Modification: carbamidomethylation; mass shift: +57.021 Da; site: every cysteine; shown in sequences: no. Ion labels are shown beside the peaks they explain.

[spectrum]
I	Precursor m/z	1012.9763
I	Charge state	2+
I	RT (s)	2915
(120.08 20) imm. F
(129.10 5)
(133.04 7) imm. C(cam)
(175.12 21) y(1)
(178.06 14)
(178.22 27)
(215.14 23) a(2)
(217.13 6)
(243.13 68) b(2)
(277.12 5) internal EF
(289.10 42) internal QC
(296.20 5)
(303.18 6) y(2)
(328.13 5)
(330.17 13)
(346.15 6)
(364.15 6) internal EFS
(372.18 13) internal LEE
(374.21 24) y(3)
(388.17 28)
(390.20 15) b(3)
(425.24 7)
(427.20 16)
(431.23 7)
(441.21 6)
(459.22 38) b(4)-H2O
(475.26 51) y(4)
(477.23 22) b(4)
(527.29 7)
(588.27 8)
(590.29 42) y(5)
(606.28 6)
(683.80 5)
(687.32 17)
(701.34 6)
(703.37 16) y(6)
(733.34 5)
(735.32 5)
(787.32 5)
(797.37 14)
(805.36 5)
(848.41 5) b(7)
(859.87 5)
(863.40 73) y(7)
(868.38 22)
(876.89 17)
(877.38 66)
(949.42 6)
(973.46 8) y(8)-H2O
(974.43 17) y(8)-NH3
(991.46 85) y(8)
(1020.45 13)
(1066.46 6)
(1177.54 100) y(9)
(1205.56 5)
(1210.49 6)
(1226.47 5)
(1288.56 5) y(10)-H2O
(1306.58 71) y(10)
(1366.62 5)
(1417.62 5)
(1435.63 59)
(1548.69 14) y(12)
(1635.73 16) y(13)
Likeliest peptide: IEFSLEEWQCLDTAQR (confidence 0.99)
PTMs: only the fixed ones; Monoisotopic mass: 2023.9309 Da; Precursor error: +3.5 ppm; Share of listed intensity explained: 64%; Bond coverage: 13 of 15; Neutral mass: 2023.938 Da

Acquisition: Recorded for this sample: run type: standard; material: synthetic tryptic peptide pool. Precursors were fragmented using HCD; instrument: Orbitrap Fusion ETD. Material: synthetic peptides.